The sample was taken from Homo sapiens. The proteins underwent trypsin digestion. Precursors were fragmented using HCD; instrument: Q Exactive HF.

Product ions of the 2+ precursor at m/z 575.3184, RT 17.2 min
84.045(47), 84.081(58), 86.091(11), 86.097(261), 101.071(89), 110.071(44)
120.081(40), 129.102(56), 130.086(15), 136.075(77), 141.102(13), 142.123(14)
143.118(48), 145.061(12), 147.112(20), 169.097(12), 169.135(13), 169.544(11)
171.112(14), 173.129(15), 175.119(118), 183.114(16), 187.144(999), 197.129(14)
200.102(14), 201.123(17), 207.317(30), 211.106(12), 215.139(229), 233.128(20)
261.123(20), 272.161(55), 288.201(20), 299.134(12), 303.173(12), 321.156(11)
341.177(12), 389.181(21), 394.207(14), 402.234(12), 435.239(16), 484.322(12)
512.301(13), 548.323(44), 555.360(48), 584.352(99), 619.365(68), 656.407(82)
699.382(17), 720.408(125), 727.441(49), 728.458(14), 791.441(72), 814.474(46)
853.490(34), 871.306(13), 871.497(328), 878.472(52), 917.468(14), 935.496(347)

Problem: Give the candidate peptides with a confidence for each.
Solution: TLGSATALM[+15.9949]IR
Assignment confidence: 99%
Alternative assignments: nothing close

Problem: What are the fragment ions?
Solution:
ion	m/z
a2	187.144
y9	935.496
y9-CH4SO	871.497
Imm-L/I	86.097
b2	215.139
y6	720.408
y1	175.119
y6-CH4SO	656.407
y7	791.441
y5	619.365
b3	272.161
y8	878.472
y7-CH4SO	727.441
y5-CH4SO	555.360
int(LG-CO)	143.118
y8-CH4SO	814.474
y4	548.323
y2	288.201
y3	435.239
int(LG)	171.112
b2-H2O	197.129
int(GS)	145.061
y4-CH4SO	484.322
b4-H2O	341.177